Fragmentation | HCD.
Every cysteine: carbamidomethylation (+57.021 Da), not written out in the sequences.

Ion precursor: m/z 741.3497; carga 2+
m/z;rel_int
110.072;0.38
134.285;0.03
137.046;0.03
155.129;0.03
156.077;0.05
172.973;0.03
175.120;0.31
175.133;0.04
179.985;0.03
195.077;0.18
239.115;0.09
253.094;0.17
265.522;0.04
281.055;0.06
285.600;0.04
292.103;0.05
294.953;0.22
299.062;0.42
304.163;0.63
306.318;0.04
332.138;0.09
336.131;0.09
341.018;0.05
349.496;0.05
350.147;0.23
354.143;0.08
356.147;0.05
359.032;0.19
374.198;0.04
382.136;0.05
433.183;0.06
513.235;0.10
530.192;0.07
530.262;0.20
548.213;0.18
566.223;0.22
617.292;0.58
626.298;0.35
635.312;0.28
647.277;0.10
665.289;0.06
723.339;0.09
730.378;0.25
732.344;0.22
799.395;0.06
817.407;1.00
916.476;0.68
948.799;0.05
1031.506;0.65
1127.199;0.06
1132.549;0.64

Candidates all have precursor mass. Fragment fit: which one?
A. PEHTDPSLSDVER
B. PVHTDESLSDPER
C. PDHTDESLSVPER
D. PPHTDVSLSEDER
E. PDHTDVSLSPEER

E fits best.

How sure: 98%
Peaks accounted for:
imm H	110.072
y1	175.120
b2-H2O	195.077
int HT	239.115
int DH	253.094
y2	304.163
b3-H2O	332.138
int DHT-H2O	336.131
b3	350.147
int DHT	354.143
int PEE	356.147
b4-H2O	433.183
y4-NH3	513.235
y4	530.262
b5-H2O	548.213
b5	566.223
y5	617.292
y11-H2O²⁺	626.298
y11²⁺	635.312
b6-H2O	647.277
b6	665.289
y6	730.378
precursor-H2O²⁺	732.344
y7-H2O	799.395
y7	817.407
y8	916.476
y9	1031.506
y10	1132.549